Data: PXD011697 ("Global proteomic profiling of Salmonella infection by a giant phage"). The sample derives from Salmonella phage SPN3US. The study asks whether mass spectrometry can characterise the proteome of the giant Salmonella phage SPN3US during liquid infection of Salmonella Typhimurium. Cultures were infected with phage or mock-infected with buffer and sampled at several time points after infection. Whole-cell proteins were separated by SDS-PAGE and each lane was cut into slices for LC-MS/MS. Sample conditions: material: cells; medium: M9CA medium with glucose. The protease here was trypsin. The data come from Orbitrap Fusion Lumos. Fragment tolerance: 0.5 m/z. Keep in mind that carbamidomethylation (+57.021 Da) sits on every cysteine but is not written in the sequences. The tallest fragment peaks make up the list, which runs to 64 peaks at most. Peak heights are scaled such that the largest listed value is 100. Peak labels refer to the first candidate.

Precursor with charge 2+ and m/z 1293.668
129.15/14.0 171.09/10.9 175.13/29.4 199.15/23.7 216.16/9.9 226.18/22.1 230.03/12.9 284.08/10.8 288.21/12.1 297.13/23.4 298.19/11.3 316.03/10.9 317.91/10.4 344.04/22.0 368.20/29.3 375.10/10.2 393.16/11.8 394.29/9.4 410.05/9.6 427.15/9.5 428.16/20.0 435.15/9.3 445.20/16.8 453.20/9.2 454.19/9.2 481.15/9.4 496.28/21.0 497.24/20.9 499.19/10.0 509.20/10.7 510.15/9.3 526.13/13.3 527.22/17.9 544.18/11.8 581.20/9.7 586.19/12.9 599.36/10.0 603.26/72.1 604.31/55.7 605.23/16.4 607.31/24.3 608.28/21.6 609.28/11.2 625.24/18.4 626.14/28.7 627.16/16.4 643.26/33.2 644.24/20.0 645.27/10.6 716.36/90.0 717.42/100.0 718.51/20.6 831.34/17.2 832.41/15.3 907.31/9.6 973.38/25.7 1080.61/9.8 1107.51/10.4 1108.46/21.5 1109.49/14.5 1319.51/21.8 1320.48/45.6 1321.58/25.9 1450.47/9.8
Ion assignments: 716.36: y6; 603.26: y5; 643.26: b6; 175.13: y1; 626.14: b6-NH3; 199.15: b2; 1319.51: y11; 428.16: b4; 625.24: b6-H2O; 831.34: y7; 288.21: y2; 171.09: a2; 1107.51: y9; 435.15: y3
Best match: VVNDNTPQAAKEPDYLDIPAFLR
ID confidence: near certain, 99%
Modifications: none
Chemical formula: C116H180N30O37
Explained intensity: 31%
Backbone bonds with an ion: 11 of 22
Observed mass: 2585.321 Da
Stretches of unproven order: N3-D4, N5-T6, P7-E12, P13-D14, Y15-L16, P19-A20